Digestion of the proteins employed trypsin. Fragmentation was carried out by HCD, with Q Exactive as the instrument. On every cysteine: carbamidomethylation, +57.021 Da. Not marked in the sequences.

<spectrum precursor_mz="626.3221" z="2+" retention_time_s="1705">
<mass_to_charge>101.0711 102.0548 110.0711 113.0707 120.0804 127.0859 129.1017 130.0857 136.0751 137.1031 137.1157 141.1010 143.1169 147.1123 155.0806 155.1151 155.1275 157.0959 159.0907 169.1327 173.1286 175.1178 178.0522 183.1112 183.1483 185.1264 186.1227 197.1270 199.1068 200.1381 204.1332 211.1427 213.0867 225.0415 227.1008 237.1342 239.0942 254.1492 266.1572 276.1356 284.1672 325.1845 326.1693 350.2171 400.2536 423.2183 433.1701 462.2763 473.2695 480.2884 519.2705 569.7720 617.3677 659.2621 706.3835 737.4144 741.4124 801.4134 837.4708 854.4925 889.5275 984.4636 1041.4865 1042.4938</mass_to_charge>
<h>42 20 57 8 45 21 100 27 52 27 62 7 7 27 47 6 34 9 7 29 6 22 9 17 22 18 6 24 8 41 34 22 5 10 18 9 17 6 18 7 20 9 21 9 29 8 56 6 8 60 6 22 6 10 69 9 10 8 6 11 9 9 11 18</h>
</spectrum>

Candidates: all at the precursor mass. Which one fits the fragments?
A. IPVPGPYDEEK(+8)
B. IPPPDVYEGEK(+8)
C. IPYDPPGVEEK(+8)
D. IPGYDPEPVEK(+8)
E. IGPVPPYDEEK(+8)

D. b and y ions with a match: 5 for A, 5 for B, 5 for C, 8 for D and 4 for E.

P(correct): 99%
What each peak is: 706.38: y6; 137.12: y1-H2O; 480.29: y4; 433.17: internal PGYD; 136.08: immonium Y; 155.13: y1; 183.15: a2; 211.14: b2; 569.77: y10^2; 326.17: internal EPV; 102.05: immonium E; 284.17: y2; 266.16: y2-H2O; 1041.49: y9; 659.26: internal PGYDPE; 984.46: y8; 423.22: internal PEPV; 462.28: y4-H2O